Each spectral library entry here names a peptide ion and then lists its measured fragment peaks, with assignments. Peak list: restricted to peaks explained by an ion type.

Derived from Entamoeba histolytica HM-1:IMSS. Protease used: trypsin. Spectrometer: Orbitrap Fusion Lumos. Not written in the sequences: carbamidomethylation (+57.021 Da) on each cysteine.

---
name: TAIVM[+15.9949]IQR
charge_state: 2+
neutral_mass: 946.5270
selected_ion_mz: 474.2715
peakList:
  775.448: 51  # y6
  711.450: 61  # y6-CH4SO
  662.365: 76  # y5
  598.366: 80  # y5-CH4SO
  563.296: 56  # y4
  499.298: 34  # y4-CH4SO
  416.261: 22  # y3
  331.685: 17  # y5^2
  286.177: 17  # b3
  175.119: 44  # y1
  173.092: 77  # b2
  145.097: 100  # a2
  101.071: 19  # imm(Q)
Confidence: very strong